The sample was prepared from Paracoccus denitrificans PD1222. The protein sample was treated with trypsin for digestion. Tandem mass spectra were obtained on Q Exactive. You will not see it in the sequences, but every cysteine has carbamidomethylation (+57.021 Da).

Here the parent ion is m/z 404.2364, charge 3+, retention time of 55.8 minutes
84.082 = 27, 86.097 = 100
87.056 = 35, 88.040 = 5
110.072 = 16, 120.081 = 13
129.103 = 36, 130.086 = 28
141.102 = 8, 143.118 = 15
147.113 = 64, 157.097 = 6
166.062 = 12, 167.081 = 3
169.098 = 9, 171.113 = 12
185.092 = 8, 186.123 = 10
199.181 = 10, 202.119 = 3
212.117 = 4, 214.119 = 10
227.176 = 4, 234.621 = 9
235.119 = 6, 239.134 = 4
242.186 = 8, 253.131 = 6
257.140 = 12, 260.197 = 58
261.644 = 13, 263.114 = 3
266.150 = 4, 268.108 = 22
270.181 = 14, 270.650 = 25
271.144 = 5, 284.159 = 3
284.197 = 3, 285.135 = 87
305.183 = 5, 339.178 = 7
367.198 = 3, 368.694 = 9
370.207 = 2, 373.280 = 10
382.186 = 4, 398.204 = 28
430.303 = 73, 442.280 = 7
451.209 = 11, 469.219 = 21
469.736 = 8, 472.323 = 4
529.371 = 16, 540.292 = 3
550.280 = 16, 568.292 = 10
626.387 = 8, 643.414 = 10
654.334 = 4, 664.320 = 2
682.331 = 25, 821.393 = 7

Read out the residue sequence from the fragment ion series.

Precursor (3+) at m/z 404.2364: neutral mass 1209.687 Da.

For the y series, read from the C-terminus and start from water plus a proton (19.018):
y1 147.113: +128.095 = K
y2 260.197: +113.084 = L/I
y3 373.280: +113.083 = L/I
y4 430.303: +57.023 = G
y5 529.371: +99.068 = V
y6 643.414: +114.043 = N
From the last y ion up to MH+: 567.28 = an open gap

b ladder, read from the N-terminal end, beginning with a proton (1.007):
b2 285.135: +284.128 = tentatively F + H, order unknown
b3 382.186: +97.051 = P
b4 469.219: +87.033 = S
b5 568.292: +99.073 = V
b6 682.331: +114.039 = N

That gives [284.128]PSVNVGLLK; these steps do not settle the rest. L = Leu or Ile.

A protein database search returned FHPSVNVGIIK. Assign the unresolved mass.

- FH: calculated 284.127, observed 284.128
Whole peptide: calculated 1209.687 Da, measured 1209.687.

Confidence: secure, 99%
Marked peaks:
* 147.11 = y1
* 260.20 = y2
* 373.28 = y3
* 430.30 = y4
* 529.37 = y5
* 643.41 = y6
* 285.14 = b2
* 382.19 = b3
* 469.22 = b4
* 568.29 = b5
* 682.33 = b6
* 129.10 = y1-H2O
* 130.09 = y1-NH3
* 242.19 = y2-H2O
* 626.39 = y6-NH3
* 451.21 = b4-H2O
* 550.28 = b5-H2O
* 664.32 = b6-H2O
* 821.39 = b8-NH3
* 257.14 = a2
* 540.29 = a5
* 654.33 = a6
* 143.12 = internal-GI-CO
* 157.10 = internal-VG
* 167.08 = internal-PS-H2O
* 171.11 = internal-GI
* 185.09 = internal-PS
* 186.12 = internal-VN-CO
* 199.18 = internal-II-CO
* 214.12 = internal-VN
* 227.18 = internal-II
* 235.12 = internal-HP
* 266.15 = internal-PSV-H2O
* 270.18 = internal-VGI
* 284.16 = internal-PSV
* 284.20 = internal-GII
* 370.21 = internal-VNVG
* 398.20 = internal-PSVN
* 84.08 = imm(K-NH3)
* 86.10 = imm(L/I)
* 87.06 = imm(N)
* 110.07 = imm(H)
* 120.08 = imm(F)